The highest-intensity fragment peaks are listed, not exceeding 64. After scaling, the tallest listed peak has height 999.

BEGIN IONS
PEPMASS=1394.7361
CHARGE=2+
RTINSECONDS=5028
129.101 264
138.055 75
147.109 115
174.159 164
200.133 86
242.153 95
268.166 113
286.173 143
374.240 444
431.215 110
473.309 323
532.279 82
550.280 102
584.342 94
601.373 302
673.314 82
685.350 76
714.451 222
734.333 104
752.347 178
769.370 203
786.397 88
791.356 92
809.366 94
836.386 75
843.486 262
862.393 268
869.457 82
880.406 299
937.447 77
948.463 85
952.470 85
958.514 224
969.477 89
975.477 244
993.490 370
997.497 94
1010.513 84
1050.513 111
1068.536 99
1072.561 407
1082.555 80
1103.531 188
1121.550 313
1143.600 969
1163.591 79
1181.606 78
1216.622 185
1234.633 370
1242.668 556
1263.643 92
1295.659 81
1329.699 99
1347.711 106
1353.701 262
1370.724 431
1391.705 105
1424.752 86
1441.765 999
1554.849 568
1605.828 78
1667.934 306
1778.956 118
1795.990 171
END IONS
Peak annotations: y3 at 374.240 | y4 at 473.309 | y6 at 714.451 | y7 at 843.486 | y8 at 958.514 | y9 at 1072.561 | y10 at 1143.600 | y11 at 1242.668 | y12 at 1370.724 | y13 at 1441.765 | y14 at 1554.849 | y15 at 1667.934 | y16 at 1795.990 | b3 at 286.173 | b7 at 752.347 | b8 at 880.406 | b9 at 993.490 | b10 at 1121.550 | b11 at 1234.633 | b12 at 1347.711 | y1-H2O at 129.101 | y5-NH3 at 584.342 | y12-NH3 at 1353.701 | y16-NH3 at 1778.956 | b3-H2O at 268.166 | b5-H2O at 532.279 | b7-H2O at 734.333 | b8-H2O at 862.393 | b9-H2O at 975.477 | b10-H2O at 1103.531 | b11-H2O at 1216.622 | b12-H2O at 1329.699
Putative IDs:
#1 ALTYTSDQLQLLAQVANDELQVNIK (almost certain)
Molecular formula: C122H202N32O42
Theoretical neutral mass: 2787.4654 Da
Error: -2.8 ppm
Matched intensity: 75%
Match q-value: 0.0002
Precursor neutral mass: 2787.458 Da
Peptide ends: one end was not made by the enzyme
Order not fixed by the main ion series: A1-T3, Y4-D7, L20-Q21, N23-K25

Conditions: The sample was digested using trypsin.